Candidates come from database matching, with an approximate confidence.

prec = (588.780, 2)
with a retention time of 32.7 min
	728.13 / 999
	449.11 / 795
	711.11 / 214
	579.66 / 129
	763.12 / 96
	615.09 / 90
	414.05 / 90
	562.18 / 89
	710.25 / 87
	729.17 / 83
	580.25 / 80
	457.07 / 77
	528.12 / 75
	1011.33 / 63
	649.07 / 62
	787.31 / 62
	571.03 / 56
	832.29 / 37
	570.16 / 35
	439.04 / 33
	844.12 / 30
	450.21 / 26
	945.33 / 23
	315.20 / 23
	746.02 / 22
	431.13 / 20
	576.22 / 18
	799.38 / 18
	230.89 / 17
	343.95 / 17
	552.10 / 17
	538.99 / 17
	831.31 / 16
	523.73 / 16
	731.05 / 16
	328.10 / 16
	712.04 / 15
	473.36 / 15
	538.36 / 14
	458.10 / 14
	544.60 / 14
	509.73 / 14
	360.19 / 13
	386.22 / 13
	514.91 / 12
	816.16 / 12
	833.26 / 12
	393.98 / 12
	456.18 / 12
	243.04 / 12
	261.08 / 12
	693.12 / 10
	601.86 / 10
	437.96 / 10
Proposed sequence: GEQVNSIPDAF, 99%
Modifications: none; Elemental formula: C51H77N13O19; Monoisotopic mass: 1175.5459 Da; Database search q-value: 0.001; Source protein: Vitamin B12-dependent ribonucleotide reductase (nrdB2, Q9HPG8); Location: 937-947; Species: Halobacterium salinarum; Precursor neutral mass: 1175.545 Da; Termini: one end was not made by the enzyme; Residues the ladder does not order: G1-V4, P8-A10
Ions assigned: 414.05 (b4); 431.13 (y4-H2O); 449.11 (y4); 450.21 (y4 M+1); 528.12 (b5); 562.18 (y5); 579.66 (prec-H2O²⁺); 615.09 (b6); 649.07 (y6); 710.25 (b7-H2O); 711.11 (b7-NH3); 712.04 (b7-NH3 M+1); 728.13 (b7); 729.17 (b7 M+1); 763.12 (y7); 1011.33 (b10)

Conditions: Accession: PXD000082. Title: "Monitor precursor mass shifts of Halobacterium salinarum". The study's record names Halobacterium salinarum and Homo sapiens. Enzyme: trypsin. Mass spectrometer: LTQ Orbitrap. Fragmentation method: CID. MS2 resolution: low (0.5 m/z tolerance).